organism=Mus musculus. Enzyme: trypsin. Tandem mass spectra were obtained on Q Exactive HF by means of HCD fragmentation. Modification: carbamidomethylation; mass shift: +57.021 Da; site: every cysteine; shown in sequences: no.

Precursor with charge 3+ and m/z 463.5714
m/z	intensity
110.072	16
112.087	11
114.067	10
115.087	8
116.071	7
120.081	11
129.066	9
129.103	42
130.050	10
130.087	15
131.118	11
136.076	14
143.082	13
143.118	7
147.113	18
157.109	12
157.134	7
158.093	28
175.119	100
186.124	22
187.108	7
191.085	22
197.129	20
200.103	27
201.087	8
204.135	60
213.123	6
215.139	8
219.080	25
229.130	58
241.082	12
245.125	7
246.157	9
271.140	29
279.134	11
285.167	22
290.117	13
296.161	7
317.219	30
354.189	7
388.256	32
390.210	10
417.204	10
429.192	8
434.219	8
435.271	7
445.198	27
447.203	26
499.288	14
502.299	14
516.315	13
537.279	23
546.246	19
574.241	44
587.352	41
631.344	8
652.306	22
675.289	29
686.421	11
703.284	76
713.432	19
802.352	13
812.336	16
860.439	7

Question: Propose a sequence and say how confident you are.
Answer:
#1 RQCEEVAQALGK	very strong, 99%

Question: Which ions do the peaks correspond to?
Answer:
112.087 imm(R-NH3)
129.103 y1-H2O+
130.087 y1-NH3+
147.113 y1+
186.124 y2-H2O+
187.108 y2-NH3+
204.135 y2+
271.140 AQA internal
285.167 b2+
317.219 y3+
388.256 y4+
417.204 a3+
445.198 b3+
499.288 y5-NH3+
516.315 y5+
546.246 a4+
574.241 b4+
587.352 y6+
675.289 a5+
686.421 y7+
703.284 b5+
802.352 b6+

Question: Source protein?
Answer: Galactokinase (Galk1, Q9R0N0), residues 241 to 252.

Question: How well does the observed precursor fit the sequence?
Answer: The expected m/z is 463.5699, making the error +3.3 ppm.

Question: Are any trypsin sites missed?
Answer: Yes, 1; the enzyme did not cut after R1.